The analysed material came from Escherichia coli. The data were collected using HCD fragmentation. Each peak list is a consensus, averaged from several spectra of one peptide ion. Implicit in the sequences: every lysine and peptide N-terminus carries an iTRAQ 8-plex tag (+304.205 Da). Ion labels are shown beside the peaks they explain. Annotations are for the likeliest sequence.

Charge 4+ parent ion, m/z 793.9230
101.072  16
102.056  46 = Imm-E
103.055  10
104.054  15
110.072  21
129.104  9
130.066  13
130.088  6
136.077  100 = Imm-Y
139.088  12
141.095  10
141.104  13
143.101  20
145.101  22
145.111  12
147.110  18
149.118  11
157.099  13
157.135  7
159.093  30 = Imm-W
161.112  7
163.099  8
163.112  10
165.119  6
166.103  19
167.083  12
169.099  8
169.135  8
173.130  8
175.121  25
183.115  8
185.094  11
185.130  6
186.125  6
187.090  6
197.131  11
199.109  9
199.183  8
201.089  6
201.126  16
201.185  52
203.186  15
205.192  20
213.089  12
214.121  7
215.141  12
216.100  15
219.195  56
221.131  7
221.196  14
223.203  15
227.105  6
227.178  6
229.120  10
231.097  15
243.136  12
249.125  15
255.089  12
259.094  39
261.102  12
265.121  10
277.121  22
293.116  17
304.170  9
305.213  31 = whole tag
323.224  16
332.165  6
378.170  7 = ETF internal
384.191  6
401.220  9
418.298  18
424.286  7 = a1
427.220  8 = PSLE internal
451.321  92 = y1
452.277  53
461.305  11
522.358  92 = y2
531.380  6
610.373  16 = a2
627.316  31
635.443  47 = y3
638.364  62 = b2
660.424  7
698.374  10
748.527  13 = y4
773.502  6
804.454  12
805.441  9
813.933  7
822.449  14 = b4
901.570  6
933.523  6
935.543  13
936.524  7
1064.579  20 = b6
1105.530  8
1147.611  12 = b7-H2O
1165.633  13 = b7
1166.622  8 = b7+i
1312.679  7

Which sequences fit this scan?
FWPSLETFTNVTEFEYEILAK
Confidence in the match: 99%
Competing matches: none found

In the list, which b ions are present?
b2, b4, b6 and b7.